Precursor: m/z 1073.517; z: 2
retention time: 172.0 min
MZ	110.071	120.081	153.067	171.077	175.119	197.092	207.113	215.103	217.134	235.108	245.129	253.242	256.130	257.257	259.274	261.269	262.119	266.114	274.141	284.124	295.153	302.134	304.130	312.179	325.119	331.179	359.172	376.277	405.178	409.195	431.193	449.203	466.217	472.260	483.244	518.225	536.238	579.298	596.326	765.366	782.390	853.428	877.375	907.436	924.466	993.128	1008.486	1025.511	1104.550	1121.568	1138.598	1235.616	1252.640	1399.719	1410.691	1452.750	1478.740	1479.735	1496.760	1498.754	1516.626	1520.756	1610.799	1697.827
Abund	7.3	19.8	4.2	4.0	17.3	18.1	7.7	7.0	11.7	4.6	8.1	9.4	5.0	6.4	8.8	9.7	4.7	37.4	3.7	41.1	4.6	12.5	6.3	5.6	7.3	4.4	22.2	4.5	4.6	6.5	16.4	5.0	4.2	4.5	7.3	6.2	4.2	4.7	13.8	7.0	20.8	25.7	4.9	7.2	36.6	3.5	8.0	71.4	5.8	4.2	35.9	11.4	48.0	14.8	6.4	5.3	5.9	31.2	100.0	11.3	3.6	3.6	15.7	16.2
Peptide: [Acetyl]-ATSFSNPFNLTAAGELGNHR (0.99)
Matched intensity: 82%; Cleavages seen: 16 of 19; Protein: Cilia- and flagella-associated protein 77 (MGAL_10B044027, A0A8B6F8W6); Location: 2-21; Taxon: Mytilus galloprovincialis; Observed mass: 2145.019 Da; Stretches of unproven order: A1-T2, G14-E15, G17-N18
Assignments: [(110.071, "immonium H"), (120.081, "immonium F"), (175.119, "y1"), (197.092, "b2-H2O"), (207.113, "SF-CO internal"), (215.103, "b2"), (217.134, "PF-CO internal"), (235.108, "SF internal"), (245.129, "PF internal"), (262.119, "FN internal"), (274.141, "a3"), (284.124, "b3-H2O"), (295.153, "y2-NH3"), (302.134, "b3"), (312.179, "y2"), (359.172, "NPF internal"), (409.195, "y3-NH3"), (431.193, "b4-H2O"), (449.203, "b4"), (466.217, "y4-NH3"), (483.244, "y4"), (518.225, "b5-H2O"), (536.238, "b5"), (579.298, "y5-NH3"), (596.326, "y5"), (765.366, "y7-NH3"), (782.390, "y7"), (853.428, "y8"), (877.375, "b8-NH3"), (907.436, "y9-NH3"), (924.466, "y9"), (1008.486, "y10-NH3"), (1025.511, "y10"), (1121.568, "y11-NH3"), (1138.598, "y11"), (1235.616, "y12-NH3"), (1252.640, "y12"), (1399.719, "y13"), (1478.740, "y14-H2O"), (1479.735, "y14-NH3"), (1496.760, "y14"), (1610.799, "y15"), (1697.827, "y16")]

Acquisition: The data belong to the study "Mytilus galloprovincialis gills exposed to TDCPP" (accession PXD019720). This one is from Mytilus galloprovincialis. Recorded for this sample: run type: fraction series; material: gills; mixed conditions: control, solvent control (acetone) and TDCPP 10 µg/L at 7 and 28 days; extract: high pH reversed-phase peptide fraction; fraction: fraction 5. Digestion: trypsin. Spectra were acquired on LTQ Orbitrap Elite.